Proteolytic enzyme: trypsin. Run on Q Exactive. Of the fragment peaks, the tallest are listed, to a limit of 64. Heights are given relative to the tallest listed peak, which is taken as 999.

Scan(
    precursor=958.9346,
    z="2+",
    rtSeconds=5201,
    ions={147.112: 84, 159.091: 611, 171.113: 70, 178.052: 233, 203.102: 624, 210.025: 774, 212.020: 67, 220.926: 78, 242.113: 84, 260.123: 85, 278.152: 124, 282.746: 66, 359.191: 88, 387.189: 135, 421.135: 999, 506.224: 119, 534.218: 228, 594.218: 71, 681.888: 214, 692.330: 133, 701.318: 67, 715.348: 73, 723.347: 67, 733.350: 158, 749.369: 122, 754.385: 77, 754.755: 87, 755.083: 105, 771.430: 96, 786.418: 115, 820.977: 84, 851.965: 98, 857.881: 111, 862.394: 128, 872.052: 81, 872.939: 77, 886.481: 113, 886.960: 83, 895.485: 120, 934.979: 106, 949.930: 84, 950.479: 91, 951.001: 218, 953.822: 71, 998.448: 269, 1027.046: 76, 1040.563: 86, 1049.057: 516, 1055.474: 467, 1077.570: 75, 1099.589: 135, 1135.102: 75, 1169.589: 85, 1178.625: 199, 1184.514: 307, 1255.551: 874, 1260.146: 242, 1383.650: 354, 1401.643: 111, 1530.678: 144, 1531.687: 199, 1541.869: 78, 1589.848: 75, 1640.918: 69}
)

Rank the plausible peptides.
MCWLKAEGPGRGDEPSPS, probability 99%

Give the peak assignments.
| m/z | ion |
|---|---|
| 203.10 | y2 +PS |
| 387.19 | y4 +PS |
| 998.45 | y10 |
| 1055.47 | y11 +G |
| 1184.51 | y12 +E |
| 1255.55 | y13 +A |
| 1383.65 | y14 +K |
| 692.33 | y14^2 |
| 421.14 | b3 +MCW |
| 534.22 | b4 +L |
| 733.35 | b6 +KA |
| 862.39 | b7 +E |
| 1401.64 | b13 |
| 701.32 | b13^2 |
| 1530.68 | b14 +E |
| 857.88 | b16^2 +PS |
| 715.35 | b6-H2O |
| 506.22 | a4 |
| 949.93 | precursor-H2O^2 |
| 159.09 | imm(W) |
| 1531.69 | b14 iso1 |